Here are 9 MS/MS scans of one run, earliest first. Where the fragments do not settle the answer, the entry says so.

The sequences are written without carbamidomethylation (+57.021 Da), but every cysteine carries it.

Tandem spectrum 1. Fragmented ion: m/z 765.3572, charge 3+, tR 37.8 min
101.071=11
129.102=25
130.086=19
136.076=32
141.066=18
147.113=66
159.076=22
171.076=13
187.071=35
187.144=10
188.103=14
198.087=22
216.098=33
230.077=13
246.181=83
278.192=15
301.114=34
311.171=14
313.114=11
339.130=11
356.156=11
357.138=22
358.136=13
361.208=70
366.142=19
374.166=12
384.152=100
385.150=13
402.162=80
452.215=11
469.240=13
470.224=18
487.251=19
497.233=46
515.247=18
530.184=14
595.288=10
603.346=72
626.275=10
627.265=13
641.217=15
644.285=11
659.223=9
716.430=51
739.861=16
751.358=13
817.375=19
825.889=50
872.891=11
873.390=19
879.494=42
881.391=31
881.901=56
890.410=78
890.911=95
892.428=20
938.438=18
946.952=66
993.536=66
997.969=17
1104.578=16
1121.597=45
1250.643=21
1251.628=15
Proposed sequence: ADNTIEGDNNEQN[+0.9840]YIKDVKL - 0.55 / ADNTIEGDNNEQ[+0.9840]NYIKDVKL - 0.30
These differ only in where the modification sits.
Matched peaks (best match): y10 at 1250.643; y14 2+ at 825.889; y15 2+ at 890.410; y16 2+ at 946.952; b2 at 187.071; b3 at 301.114; b4 at 402.162; b5 at 515.247; b6 at 644.285; y9-NH3 at 1104.578; y14-NH3 2+ at 817.375; y15-NH3 2+ at 881.901; y16-NH3 2+ at 938.438; b4-H2O at 384.152; b5-H2O at 497.233; b6-H2O at 626.275; b6-NH3 at 627.265; a2 at 159.076; a4 at 374.166; a5 at 487.251; int NNE at 358.136; imm. Q at 101.071; imm. Y at 136.076; y15 2+ 13C at 890.911

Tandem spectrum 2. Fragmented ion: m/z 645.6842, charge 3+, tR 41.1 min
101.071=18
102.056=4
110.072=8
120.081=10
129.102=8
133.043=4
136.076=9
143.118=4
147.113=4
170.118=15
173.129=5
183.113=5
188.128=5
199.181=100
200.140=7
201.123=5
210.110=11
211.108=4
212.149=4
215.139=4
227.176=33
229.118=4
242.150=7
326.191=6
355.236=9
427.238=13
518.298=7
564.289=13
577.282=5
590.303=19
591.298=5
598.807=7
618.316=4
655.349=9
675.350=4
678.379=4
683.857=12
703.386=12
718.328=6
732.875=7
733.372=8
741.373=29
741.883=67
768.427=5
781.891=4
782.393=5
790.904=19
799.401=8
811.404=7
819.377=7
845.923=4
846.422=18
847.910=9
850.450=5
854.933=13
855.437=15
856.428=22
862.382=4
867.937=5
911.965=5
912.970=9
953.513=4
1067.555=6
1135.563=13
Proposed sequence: LLQVDGLENN[+0.9840]ALHKEKI - 0.60 / LLQVDGLEN[+0.9840]NALHKEKI - 0.30
These differ only in where the modification sits.
Matched peaks (best match): y9 at 1067.555; y10 2+ at 598.807; y11 2+ at 655.349; y12 2+ at 683.857; y13 2+ at 741.373; y14 2+ at 790.904; y15 2+ at 854.933; b2 at 227.176; y12-NH3 2+ at 675.350; y14-H2O 2+ at 781.891; y14-NH3 2+ at 782.393; y15-H2O 2+ at 845.923; y15-NH3 2+ at 846.422; b8-H2O at 850.450; a2 at 199.181; imm. H at 110.072; y15 2+ 13C at 855.437

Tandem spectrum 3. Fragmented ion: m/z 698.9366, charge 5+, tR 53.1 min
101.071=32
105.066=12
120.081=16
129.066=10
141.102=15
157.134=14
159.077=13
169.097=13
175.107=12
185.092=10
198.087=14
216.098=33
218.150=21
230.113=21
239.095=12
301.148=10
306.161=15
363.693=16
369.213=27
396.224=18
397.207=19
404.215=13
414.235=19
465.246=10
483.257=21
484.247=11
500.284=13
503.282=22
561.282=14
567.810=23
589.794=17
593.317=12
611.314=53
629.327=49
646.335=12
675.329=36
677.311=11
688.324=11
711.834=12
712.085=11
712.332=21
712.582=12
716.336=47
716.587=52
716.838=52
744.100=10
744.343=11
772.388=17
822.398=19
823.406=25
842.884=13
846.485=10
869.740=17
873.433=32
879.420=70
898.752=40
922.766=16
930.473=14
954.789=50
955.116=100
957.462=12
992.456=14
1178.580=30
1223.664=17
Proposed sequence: QTAISQPASGNTFSHHSMVSMLGKGFGDVGEAKGG - 0.90
Matched peaks: y12 2+ at 561.282; y13 at 1178.580; y13 2+ at 589.794; y14 2+ at 646.335; y26 3+ at 869.740; y27 3+ at 898.752; y29 3+ at 954.789; b2 at 230.113; b3 at 301.148; b4 at 414.235; b6 at 629.327; b4-H2O at 396.224; b4-NH3 at 397.207; b5-H2O at 483.257; b6-H2O at 611.314; a1 at 101.071; int ASG-H2O at 198.087; int ASG at 216.098; imm. F at 120.081; y29 3+ 13C at 955.116

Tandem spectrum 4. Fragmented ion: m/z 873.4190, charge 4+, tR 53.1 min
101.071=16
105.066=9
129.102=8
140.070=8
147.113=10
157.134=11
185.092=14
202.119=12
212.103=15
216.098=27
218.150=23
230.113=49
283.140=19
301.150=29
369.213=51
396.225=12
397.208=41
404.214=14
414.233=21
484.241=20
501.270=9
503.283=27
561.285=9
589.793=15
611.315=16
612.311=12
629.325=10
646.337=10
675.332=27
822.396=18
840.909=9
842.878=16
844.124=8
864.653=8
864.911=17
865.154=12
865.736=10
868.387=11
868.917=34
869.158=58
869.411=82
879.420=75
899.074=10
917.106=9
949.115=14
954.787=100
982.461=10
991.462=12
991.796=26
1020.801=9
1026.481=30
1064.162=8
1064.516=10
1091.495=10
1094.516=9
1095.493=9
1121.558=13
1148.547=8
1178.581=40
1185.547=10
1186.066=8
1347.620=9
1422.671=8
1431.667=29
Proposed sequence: QTAISQPASGNTFSHHSMVSMLGKGFGDVGEAKGG - 0.90
Matched peaks: y12 at 1121.558; y12 2+ at 561.285; y13 at 1178.581; y13 2+ at 589.793; y14 2+ at 646.337; y20 2+ at 982.461; y22 2+ at 1094.516; y27 2+ at 1347.620; y29 2+ at 1431.667; y29 3+ at 954.787; y31 3+ at 1026.481; y32 3+ at 1064.162; b2 at 230.113; b3 at 301.150; b4 at 414.233; b5 at 501.270; b6 at 629.325; b19 2+ at 991.462; b23 2+ at 1185.547; b29 3+ at 991.796; y29-H2O 2+ at 1422.671; b2-H2O at 212.103; b3-H2O at 283.140; b4-H2O at 396.225; b4-NH3 at 397.208; b5-NH3 at 484.241; b6-H2O at 611.315; b21-H2O 2+ at 1091.495; a1 at 101.071; a2 at 202.119; p-H2O 4+ at 868.917; p-NH3 4+ at 869.158; int SQ at 216.098; p-NH3 4+ 13C at 869.411

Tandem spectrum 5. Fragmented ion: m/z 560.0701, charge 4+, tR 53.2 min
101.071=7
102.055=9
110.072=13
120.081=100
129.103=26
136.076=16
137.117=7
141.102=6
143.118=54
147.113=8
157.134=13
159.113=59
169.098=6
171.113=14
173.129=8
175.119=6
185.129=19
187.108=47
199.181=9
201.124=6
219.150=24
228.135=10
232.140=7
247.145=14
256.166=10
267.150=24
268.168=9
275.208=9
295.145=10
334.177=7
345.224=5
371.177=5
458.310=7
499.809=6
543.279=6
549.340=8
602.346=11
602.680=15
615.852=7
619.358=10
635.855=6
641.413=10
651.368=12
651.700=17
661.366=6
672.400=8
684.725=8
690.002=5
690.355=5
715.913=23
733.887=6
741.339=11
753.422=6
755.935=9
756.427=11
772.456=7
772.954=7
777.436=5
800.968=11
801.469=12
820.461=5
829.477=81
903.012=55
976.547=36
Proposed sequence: VSVFFGGLSIKKDEEVLKKN - 0.90
Matched peaks: y10 2+ at 615.852; y11 2+ at 672.400; y12 2+ at 715.913; y13 2+ at 772.456; y14 2+ at 800.968; y15 2+ at 829.477; y16 2+ at 903.012; y16 3+ at 602.346; y17 2+ at 976.547; y17 3+ at 651.368; b2 at 187.108; b2-H2O at 169.098; b3-H2O at 268.168; a2 at 159.113; int GL-CO at 143.118; int GL at 171.113; int LS-CO at 173.129; int LS at 201.124; int VF-CO at 219.150; int GGL at 228.135; int VF at 247.145; int FF-CO at 267.150; int FF at 295.145; int SVF at 334.177; imm. E at 102.055; imm. F at 120.081; y16 3+ 13C at 602.680; y17 3+ 13C at 651.700; y13 2+ 13C at 772.954; y14 2+ 13C at 801.469

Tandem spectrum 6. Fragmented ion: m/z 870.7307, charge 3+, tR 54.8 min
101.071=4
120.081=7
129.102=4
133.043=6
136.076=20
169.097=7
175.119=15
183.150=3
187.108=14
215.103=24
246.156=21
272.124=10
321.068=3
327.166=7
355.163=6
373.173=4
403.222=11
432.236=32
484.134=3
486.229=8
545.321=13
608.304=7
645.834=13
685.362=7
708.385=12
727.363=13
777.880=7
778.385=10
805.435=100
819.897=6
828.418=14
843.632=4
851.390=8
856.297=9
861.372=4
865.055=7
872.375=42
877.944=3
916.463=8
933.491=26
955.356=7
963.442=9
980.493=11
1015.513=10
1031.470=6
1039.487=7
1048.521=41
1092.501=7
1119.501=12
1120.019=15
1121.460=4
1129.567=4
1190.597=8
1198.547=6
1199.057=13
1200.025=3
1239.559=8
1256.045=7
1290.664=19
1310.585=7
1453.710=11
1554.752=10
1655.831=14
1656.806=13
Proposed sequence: VDGTCCYVTTYKDQ[+0.9840]PYLWARL - 0.90
Matched peaks: y4 at 545.321; y10 at 1290.664; y10 2+ at 645.834; y11 at 1453.710; y11 2+ at 727.363; y12 at 1554.752; y12 2+ at 777.880; y13 at 1655.831; y13 2+ at 828.418; y14 2+ at 877.944; y16 2+ at 1039.487; y17 2+ at 1119.501; y19 2+ at 1198.547; y20 2+ at 1256.045; b2 at 215.103; b3 at 272.124; b4 at 373.173; b7 at 856.297; b8 at 955.356; y13-NH3 2+ at 819.897; b4-H2O at 355.163; a2 at 187.108; p-NH3 3+ at 865.055; imm. C(cam) at 133.043; imm. Y at 136.076; y12 2+ 13C at 778.385; y19 2+ 13C at 1199.057

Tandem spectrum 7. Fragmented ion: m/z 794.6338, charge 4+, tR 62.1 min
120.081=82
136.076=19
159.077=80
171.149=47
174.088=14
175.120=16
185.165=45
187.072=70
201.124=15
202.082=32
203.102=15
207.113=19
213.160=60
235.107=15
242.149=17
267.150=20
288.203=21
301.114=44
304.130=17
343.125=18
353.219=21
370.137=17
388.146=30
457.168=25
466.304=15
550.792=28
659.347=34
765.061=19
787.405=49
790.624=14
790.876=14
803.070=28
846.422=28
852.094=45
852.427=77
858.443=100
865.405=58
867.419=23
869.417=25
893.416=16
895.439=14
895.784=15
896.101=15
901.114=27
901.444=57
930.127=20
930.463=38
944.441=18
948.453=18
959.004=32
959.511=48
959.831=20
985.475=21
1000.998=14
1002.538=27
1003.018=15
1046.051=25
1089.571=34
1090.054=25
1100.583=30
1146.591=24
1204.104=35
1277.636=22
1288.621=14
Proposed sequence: DANSSFFDNSSSPHLLDQLKAQNQELRN - 0.98
Matched peaks: y5 at 659.347; y7 at 901.444; y9 at 1100.583; y9 2+ at 550.792; y17 2+ at 1002.538; y18 2+ at 1046.051; y19 2+ at 1089.571; y20 2+ at 1146.591; y21 2+ at 1204.104; y21 3+ at 803.070; y22 2+ at 1277.636; y22 3+ at 852.094; y23 3+ at 901.114; y24 3+ at 930.127; b2 at 187.072; b3 at 301.114; b4 at 388.146; b4-H2O at 370.137; b5-H2O at 457.168; a2 at 159.077; int NS-CO at 174.088; int NS at 202.082; int SF-CO at 207.113; int SF at 235.107; int QL at 242.149; imm. F at 120.081; y22 3+ 13C at 852.427; y24 3+ 13C at 930.463

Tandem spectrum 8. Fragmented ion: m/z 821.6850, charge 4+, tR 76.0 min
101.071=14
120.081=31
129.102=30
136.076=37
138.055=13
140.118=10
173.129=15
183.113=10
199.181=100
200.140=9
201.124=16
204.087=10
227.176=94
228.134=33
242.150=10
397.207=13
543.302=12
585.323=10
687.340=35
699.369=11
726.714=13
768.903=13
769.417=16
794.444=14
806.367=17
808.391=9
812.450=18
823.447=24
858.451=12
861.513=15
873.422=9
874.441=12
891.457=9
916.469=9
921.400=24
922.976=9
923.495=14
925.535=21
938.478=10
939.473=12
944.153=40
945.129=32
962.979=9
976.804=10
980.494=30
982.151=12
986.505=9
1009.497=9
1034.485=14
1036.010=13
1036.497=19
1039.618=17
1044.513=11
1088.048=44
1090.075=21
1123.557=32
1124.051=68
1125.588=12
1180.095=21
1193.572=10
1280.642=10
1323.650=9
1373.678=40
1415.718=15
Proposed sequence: IIINPSSSLLASQ[+0.9840]DETKLPKIDFFDYSKL - 0.90
Matched peaks: y8 at 1034.485; y17 2+ at 1044.513; y18 2+ at 1088.048; y19 2+ at 1123.557; y20 2+ at 1180.095; y25 2+ at 1415.718; y25 3+ at 944.153; y26 3+ at 982.151; b2 at 227.176; b8 at 812.450; b9 at 925.535; y17-NH3 2+ at 1036.010; b8-H2O at 794.444; b17-NH3 2+ at 891.457; a2 at 199.181; int SL-CO at 173.129; int SL-H2O at 183.113; int IN-CO at 200.140; int SL at 201.124; int IN at 228.134; int PSSSLL at 585.323; imm. F at 120.081; imm. Y at 136.076; y19 2+ 13C at 1124.051

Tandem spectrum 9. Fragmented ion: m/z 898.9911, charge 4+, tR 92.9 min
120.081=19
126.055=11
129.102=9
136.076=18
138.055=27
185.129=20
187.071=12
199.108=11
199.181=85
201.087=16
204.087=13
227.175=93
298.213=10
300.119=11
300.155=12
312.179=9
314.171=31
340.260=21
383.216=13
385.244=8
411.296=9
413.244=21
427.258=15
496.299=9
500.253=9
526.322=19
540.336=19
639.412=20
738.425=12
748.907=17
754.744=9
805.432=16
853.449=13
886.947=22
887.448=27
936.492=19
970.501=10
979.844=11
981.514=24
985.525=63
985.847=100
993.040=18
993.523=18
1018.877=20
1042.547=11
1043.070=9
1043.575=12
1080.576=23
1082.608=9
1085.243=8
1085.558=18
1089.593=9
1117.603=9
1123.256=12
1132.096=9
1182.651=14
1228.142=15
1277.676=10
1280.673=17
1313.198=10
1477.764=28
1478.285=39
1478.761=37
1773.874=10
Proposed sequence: ILLAEVPTMAVEKVLVYNN[+0.9840]TSIVQDEILAHRL - 0.45 / ILLAEVPTMAVEKVLVYNNTSIVQ[+0.9840]DEILAHRL - 0.35 / ILLAEVPTMAVEKVLVYN[+0.9840]NTSIVQDEILAHRL - 0.05
These differ only in where the modification sits.
Matched peaks (best match): y4 at 496.299; y14 2+ at 805.432; y17 2+ at 993.523; y21 2+ at 1228.142; y22 2+ at 1277.676; y23 2+ at 1313.198; y26 2+ at 1477.764; y26 3+ at 985.525; y29 3+ at 1085.243; b2 at 227.175; b3 at 340.260; b4 at 411.296; b5 at 540.336; b6 at 639.412; y15-H2O 2+ at 853.449; a2 at 199.181; int LLA at 298.213; int AEV at 300.155; int LAE at 314.171; int LLAE at 427.258; int PTMAV at 500.253; imm. Y at 136.076

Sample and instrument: The analysed material came from Homo sapiens. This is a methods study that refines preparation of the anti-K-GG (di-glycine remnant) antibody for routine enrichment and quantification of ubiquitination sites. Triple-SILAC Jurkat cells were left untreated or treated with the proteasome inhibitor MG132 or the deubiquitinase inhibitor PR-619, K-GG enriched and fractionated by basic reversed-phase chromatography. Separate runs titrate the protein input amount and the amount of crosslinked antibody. Sample details: strain: Jurkat; extract: K-GG peptide immunoprecipitation; method: SILAC triple labelling (light/medium/heavy), basic reversed-phase fractionation; fraction: basic reversed-phase fraction 5. Precursor fragmentation: HCD.